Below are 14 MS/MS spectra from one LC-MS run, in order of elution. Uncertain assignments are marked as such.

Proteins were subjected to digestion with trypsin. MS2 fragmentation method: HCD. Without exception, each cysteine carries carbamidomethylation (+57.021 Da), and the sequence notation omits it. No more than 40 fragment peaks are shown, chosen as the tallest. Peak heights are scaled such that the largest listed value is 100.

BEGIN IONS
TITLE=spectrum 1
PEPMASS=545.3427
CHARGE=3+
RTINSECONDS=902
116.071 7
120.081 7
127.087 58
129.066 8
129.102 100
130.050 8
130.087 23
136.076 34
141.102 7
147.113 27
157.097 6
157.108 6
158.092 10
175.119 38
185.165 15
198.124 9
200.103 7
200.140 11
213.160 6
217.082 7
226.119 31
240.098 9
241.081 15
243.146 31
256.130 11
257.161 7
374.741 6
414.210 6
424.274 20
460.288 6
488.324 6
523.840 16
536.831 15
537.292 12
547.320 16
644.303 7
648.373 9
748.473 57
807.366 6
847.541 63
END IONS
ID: no confident match

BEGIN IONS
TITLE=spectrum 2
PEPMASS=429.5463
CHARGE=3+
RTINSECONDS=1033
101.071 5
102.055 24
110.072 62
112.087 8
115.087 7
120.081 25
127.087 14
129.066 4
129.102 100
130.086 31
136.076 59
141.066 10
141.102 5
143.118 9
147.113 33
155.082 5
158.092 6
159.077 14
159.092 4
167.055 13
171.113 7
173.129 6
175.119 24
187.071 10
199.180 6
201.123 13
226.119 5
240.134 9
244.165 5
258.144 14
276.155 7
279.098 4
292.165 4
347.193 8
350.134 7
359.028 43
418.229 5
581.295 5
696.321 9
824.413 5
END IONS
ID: LGEYKDYAAEK
ID confidence: 75%
Competing matches: AVEYKDYAAEK (20%)
Fragment annotation for the first candidate:
m/z 102.055: Imm-E
m/z 129.102: y1-H2O
m/z 130.086: y1-NH3
m/z 136.076: Imm-Y
m/z 143.118: a2
m/z 147.113: y1
m/z 171.113: b2
m/z 258.144: y2-H2O
m/z 276.155: y2
m/z 347.193: y3
m/z 350.134: internal-GEY
m/z 418.229: y4
m/z 581.295: y5
m/z 696.321: y6
m/z 824.413: y7

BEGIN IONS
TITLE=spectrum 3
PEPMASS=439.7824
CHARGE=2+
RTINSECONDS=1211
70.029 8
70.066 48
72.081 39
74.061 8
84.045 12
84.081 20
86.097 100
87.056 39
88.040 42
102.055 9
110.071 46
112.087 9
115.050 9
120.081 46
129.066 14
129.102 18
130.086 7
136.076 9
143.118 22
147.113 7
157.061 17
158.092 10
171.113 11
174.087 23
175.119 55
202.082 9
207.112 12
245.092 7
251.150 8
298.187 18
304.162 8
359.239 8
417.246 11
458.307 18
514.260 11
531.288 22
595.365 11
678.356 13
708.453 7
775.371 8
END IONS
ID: AVLHVALR
ID confidence: 80%
Fragment annotation:
m/z 72.081: Imm-V
m/z 86.097: Imm-L/I
m/z 110.071: Imm-H
m/z 112.087: Imm-R-NH3
m/z 143.118: a2
m/z 158.092: y1-NH3
m/z 171.113: b2
m/z 175.119: y1
m/z 251.150: internal-LH
m/z 298.187: y5++
m/z 359.239: y3
m/z 458.307: y4
m/z 595.365: y5
m/z 708.453: y6

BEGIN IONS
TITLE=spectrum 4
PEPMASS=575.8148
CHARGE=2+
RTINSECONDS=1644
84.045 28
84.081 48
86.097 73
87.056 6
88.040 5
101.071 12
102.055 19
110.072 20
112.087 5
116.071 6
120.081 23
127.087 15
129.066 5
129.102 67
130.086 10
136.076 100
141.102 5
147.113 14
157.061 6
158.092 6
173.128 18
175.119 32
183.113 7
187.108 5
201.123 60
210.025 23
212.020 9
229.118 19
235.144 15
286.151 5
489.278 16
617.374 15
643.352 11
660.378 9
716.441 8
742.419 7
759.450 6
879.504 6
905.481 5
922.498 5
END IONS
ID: KGEGGTIVYAR
ID confidence: 70%
Fragment annotation:
m/z 84.045: Imm-E-H2O
m/z 84.081: Imm-K-NH3
m/z 86.097: Imm-L/I
m/z 102.055: Imm-E
m/z 112.087: Imm-R-NH3
m/z 136.076: Imm-Y
m/z 158.092: y1-NH3
m/z 175.119: y1
m/z 643.352: b7
m/z 742.419: b8
m/z 905.481: b9

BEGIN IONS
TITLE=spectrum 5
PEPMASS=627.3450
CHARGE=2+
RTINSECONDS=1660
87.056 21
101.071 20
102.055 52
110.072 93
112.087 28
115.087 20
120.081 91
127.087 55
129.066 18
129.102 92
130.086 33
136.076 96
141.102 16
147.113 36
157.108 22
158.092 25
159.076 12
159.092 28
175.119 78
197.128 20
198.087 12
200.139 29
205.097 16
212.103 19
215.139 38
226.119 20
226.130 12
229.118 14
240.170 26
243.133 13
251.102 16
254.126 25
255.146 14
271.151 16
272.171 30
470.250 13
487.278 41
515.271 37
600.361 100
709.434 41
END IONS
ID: ELSTNPQLVPR
ID confidence: 65%
Fragment annotation:
m/z 87.056: Imm-N
m/z 101.071: Imm-Q
m/z 102.055: a1
m/z 112.087: Imm-R-NH3
m/z 157.108: y1-H2O
m/z 158.092: y1-NH3
m/z 175.119: y1
m/z 215.139: a2
m/z 243.133: b2
m/z 255.146: y2-NH3
m/z 272.171: y2
m/z 709.434: y6

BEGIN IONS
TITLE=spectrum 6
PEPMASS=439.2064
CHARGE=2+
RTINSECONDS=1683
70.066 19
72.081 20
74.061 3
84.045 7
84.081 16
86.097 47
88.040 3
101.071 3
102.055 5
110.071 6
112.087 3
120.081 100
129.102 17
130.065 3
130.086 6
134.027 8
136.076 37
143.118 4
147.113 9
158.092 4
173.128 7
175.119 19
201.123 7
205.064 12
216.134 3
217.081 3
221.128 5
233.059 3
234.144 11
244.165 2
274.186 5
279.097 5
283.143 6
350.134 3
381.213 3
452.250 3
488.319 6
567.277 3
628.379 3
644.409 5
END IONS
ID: FYDAFSK
ID confidence: 90%
Modified residues: none | Precursor mass error: -4.0 ppm | Bonds covered: 5 of 6 | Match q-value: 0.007
Fragment annotation:
m/z 84.081: Imm-K-NH3
m/z 88.040: Imm-D
m/z 120.081: Imm-F
m/z 129.102: y1-H2O
m/z 130.086: y1-NH3
m/z 136.076: Imm-Y
m/z 147.113: y1
m/z 216.134: y2-H2O
m/z 234.144: y2
m/z 279.097: internal-YD
m/z 283.143: a2
m/z 350.134: internal-YDA
m/z 381.213: y3
m/z 452.250: y4
m/z 567.277: y5

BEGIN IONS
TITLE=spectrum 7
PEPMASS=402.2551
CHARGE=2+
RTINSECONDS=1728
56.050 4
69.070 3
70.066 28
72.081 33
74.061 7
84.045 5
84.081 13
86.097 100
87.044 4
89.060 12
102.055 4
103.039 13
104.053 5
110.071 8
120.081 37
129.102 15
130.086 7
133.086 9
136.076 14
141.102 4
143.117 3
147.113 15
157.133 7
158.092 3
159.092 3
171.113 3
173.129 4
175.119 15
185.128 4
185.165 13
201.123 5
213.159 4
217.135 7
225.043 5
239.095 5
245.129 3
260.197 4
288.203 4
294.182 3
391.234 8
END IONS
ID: unassigned

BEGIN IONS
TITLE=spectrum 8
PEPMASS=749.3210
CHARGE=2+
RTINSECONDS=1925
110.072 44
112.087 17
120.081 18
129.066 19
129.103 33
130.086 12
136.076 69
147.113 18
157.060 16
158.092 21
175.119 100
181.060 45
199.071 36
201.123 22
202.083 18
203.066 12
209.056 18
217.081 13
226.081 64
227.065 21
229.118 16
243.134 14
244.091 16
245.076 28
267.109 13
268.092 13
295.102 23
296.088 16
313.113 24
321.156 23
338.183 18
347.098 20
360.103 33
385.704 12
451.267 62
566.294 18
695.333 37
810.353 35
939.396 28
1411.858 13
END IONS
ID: ENSDLEDEDLYR
ID confidence: 99%
Modified residues: none | Precursor mass error: +0.5 ppm | Bonds covered: 8 of 11 | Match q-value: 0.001
Fragment annotation:
m/z 112.087: Imm-R-NH3
m/z 136.076: Imm-Y
m/z 158.092: y1-NH3
m/z 175.119: y1
m/z 201.123: internal-DL-CO
m/z 202.083: internal-NS
m/z 203.066: internal-SD
m/z 217.081: internal-ED-CO
m/z 226.081: b2-H2O
m/z 227.065: b2-NH3
m/z 229.118: internal-DL
m/z 243.134: internal-LE
m/z 244.091: b2
m/z 245.076: internal-ED
m/z 313.113: b3-H2O
m/z 321.156: y2-NH3
m/z 338.183: y2
m/z 360.103: internal-DED
m/z 451.267: y3
m/z 566.294: y4
m/z 695.333: y5
m/z 810.353: y6
m/z 939.396: y7

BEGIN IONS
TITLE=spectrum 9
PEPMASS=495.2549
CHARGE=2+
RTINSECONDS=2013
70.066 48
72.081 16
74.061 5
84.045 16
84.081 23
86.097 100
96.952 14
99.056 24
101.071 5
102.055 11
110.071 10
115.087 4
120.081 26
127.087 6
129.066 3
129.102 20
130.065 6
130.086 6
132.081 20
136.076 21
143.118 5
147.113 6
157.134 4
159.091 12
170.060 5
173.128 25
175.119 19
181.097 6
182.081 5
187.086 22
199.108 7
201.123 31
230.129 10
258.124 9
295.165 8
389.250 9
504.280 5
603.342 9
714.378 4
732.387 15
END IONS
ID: AWEVDTLR
ID confidence: 85%
Modified residues: none | Precursor mass error: -2.6 ppm | Bonds covered: 5 of 7 | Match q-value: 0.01
Fragment annotation:
m/z 72.081: Imm-V
m/z 74.061: Imm-T
m/z 84.045: Imm-E-H2O
m/z 86.097: Imm-L/I
m/z 102.055: Imm-E
m/z 159.091: Imm-W
m/z 175.119: y1
m/z 230.129: a2
m/z 258.124: b2
m/z 389.250: y3
m/z 504.280: y4
m/z 603.342: y5
m/z 714.378: y6-H2O
m/z 732.387: y6

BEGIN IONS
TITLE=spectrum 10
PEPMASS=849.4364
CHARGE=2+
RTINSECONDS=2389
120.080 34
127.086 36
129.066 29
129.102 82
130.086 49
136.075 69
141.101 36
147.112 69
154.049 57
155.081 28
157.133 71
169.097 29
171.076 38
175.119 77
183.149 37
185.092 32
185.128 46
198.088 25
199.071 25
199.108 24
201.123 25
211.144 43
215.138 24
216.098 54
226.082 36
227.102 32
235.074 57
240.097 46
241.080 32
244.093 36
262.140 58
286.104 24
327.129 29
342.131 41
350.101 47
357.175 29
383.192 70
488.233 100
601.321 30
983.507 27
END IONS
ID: no reliable match

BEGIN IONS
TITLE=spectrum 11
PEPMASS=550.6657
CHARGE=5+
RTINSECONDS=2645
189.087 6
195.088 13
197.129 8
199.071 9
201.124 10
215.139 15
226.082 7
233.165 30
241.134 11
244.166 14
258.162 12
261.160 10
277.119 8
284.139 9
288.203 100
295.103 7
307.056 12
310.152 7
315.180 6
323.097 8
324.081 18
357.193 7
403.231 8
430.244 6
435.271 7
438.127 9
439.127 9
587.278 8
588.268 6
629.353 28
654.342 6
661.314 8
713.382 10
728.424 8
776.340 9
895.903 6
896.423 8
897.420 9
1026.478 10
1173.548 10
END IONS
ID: unidentified

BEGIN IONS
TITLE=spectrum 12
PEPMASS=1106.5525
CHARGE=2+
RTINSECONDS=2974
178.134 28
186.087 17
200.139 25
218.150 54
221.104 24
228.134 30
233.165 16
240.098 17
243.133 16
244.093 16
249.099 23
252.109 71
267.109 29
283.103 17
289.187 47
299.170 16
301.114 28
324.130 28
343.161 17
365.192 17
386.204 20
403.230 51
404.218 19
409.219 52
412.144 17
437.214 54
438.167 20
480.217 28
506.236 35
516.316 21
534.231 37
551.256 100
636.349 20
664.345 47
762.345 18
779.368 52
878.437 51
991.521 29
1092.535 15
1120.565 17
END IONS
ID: no peptide assigned
A peptide near this m/z would explain some peaks: LGEHNIDVLEGNEQFINAAK (2+, m/z 1106.05): y2 218.150, y3 289.187, y4 403.230, b4 437.214, y5 516.316, b5 551.256, b6 664.345, b7 779.368, b8 878.437, b9 991.521, b10 1120.565

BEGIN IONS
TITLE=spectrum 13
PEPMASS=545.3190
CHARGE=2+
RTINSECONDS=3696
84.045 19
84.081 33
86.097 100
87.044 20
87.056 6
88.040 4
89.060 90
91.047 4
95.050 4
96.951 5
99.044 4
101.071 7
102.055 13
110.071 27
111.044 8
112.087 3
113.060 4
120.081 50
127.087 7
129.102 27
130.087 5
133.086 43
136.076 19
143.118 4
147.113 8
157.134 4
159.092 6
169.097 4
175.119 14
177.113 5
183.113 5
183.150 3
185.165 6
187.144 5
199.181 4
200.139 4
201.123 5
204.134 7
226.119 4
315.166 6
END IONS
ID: unassigned

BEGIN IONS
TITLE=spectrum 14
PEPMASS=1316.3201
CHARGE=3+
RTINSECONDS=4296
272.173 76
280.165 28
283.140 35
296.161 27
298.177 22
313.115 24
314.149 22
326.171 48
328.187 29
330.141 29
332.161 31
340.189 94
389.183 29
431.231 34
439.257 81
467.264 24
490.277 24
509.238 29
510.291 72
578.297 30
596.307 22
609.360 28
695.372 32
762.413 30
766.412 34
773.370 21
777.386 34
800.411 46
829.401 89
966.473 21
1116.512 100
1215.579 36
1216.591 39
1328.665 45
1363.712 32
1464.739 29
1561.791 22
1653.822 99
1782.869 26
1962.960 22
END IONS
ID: ESSQNPPTTIVSIALGNNNVQEPEVLVGGSDFYAFPR
ID confidence: 60%
Fragment annotation:
m/z 272.173: y2
m/z 296.161: internal-PPT
m/z 326.171: internal-PEV
m/z 330.141: internal-SQN
m/z 439.257: internal-PEVL
m/z 490.277: y4
m/z 510.291: internal-PPTTI
m/z 609.360: internal-PPTTIV
m/z 800.411: y6
m/z 1116.512: y10
m/z 1215.579: y11
m/z 1216.591: y11 13C
m/z 1328.665: y12
m/z 1653.822: y15
m/z 1782.869: y16